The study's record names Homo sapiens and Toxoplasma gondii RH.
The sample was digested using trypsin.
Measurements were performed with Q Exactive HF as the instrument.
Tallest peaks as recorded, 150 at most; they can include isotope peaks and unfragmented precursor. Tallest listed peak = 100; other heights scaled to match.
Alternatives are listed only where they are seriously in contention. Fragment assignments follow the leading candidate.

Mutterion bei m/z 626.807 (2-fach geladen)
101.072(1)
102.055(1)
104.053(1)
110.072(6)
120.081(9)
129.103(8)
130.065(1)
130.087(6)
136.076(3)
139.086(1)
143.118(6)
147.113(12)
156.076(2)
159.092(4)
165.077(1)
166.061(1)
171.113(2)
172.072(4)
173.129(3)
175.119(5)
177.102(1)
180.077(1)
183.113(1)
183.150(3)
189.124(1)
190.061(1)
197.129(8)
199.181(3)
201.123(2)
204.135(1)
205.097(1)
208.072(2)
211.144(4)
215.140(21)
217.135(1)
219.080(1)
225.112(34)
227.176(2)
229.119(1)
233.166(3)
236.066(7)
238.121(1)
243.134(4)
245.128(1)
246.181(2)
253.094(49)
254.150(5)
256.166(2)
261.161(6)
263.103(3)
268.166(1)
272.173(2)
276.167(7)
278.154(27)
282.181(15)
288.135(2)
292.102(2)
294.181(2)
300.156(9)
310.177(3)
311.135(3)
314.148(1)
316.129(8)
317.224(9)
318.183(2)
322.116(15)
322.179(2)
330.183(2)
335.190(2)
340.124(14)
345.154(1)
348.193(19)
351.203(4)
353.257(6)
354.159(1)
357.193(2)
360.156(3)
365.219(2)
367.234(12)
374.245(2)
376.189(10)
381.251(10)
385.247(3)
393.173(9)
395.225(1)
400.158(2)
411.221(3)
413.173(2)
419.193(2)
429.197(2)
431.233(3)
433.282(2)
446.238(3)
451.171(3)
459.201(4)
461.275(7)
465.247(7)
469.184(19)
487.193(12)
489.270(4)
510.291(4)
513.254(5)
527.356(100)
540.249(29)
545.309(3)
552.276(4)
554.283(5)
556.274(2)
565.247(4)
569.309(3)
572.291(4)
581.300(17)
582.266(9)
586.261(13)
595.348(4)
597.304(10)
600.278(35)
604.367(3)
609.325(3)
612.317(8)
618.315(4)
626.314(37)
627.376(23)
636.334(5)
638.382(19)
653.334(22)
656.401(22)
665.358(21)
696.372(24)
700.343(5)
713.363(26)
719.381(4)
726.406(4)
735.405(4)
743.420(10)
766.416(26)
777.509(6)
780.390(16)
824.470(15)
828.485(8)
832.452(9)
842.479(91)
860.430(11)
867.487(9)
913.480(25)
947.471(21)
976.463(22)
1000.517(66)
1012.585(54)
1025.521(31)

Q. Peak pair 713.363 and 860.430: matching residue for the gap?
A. The residue mass of phenylalanine (F) is 147.068, which matches the gap of 147.067.

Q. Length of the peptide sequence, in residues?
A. Residue count: 10.

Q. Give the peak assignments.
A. y(1) = 147.113, y(2) = 278.154, y(4) = 540.249, y(5) = 653.334, y(6) = 766.416, y(7) = 913.480, y(8) = 1000.517, b(2) = 253.094, b(3) = 340.124, b(4) = 487.193, b(5) = 600.278, b(6) = 713.363, b(7) = 860.430, y(1)-18 = 129.103, y(1)-17 = 130.087, b(3)-18 = 322.116, b(4)-18 = 469.184, b(5)-18 = 582.266, a(4) = 459.201, internal SFL-18 = 330.183, internal SFL = 348.193, internal FLL = 374.245, internal LFD = 376.189, internal SFLL = 461.275, internal LLFD = 489.270, imm. M = 104.053, imm. H = 110.072, imm. F = 120.081

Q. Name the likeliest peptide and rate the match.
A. DHSFLLFDMK
Probability: 99%
Probable co-eluting peptide: GNVGVVLFNFGK/2 at m/z 625.85, with b(2) = 172.072, y(2) = 204.135, y(3) = 351.203, y(4) = 465.247, y(5) = 612.317, y(7) = 824.470